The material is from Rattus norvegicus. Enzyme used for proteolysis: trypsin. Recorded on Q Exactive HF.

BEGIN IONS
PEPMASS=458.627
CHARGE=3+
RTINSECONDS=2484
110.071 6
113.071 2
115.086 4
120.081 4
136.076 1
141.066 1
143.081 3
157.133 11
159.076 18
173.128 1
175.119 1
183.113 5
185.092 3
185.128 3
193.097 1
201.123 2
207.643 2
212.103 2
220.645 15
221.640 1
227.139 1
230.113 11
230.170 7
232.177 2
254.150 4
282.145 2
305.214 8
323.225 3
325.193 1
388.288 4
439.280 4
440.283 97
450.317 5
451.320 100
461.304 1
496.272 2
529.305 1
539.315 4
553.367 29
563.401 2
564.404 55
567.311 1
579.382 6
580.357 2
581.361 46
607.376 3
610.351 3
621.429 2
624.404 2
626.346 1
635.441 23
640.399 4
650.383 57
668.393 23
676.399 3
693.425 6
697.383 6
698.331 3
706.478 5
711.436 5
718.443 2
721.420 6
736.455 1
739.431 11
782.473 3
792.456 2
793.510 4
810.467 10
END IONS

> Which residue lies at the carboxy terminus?
K, lysine.

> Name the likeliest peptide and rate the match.
[TMTpro]-YLSAALK[TMTpro]
Match confidence: secure
Also possible: nothing close

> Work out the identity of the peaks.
[(115.086, "int. AA-28"), (136.076, "Imm-Y"), (141.066, "int. SA-18"), (143.081, "int. AA"), (157.133, "int. AL-28"), (159.076, "int. SA"), (173.128, "int. LS-28"), (183.113, "int. LS-18"), (185.128, "int. AL"), (201.123, "int. LS"), (212.103, "int. SAA-18"), (230.113, "int. SAA"), (305.214, "tag ion"), (440.283, "a1"), (451.320, "y1"), (553.367, "a2"), (564.404, "y2"), (581.361, "b2"), (635.441, "y3"), (640.399, "a3"), (650.383, "b3-18"), (668.393, "b3"), (706.478, "y4"), (711.436, "a4"), (721.420, "b4-18"), (739.431, "b4"), (782.473, "a5"), (792.456, "b5-18"), (793.510, "y5"), (810.467, "b5")]

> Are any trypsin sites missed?
It has none.

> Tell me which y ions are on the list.
y1, y2, y3, y4 and y5.